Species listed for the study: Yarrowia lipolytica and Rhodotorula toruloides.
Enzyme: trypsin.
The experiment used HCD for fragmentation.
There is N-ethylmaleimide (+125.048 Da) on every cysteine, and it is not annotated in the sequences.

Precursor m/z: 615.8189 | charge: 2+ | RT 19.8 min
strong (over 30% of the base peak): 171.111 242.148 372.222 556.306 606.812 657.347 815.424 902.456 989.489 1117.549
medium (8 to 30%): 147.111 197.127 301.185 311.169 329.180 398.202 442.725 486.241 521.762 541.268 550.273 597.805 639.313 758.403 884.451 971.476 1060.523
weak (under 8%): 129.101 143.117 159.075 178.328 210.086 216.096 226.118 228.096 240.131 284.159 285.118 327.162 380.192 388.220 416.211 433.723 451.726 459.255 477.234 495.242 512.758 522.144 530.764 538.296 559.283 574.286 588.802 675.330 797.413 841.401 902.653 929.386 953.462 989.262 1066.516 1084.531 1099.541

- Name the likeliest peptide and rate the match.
  LGASSGTTPSPQK (prob. 99%)

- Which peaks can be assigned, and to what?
  129.101: y_1-18
143.117: a_2
147.111: y_1
159.075: AS internal
171.111: b_2
216.096: GAS internal
226.118: PQ internal
242.148: b_3
301.185: a_4
311.169: b_4-18
329.180: b_4
372.222: y_3
388.220: a_5
398.202: b_5-18
416.211: b_5
442.725: y_9-18(2+)
451.726: y_9(2+)
459.255: y_4
486.241: y_10-18(2+)
495.242: y_10(2+)
521.762: y_11-18(2+)
530.764: y_11(2+)
538.296: y_5-18
550.273: y_12-18(2+)
556.306: y_5
559.283: y_12(2+)
574.286: b_7
606.812: p-18(2+)
657.347: y_6
675.330: b_8
758.403: y_7
797.413: y_8-18
815.424: y_8
841.401: b_10-18
884.451: y_9-18
902.456: y_9
971.476: y_10-18
989.489: y_10
1060.523: y_11
1066.516: b_12-18
1084.531: b_12
1099.541: y_12-18
1117.549: y_12

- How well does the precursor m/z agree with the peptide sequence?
  Calculated m/z: 615.8199; error: -1.6 ppm.

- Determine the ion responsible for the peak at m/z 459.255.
  The ion y_4 accounts for m/z 459.255: the last 4 residues (SPQK), charge 1+.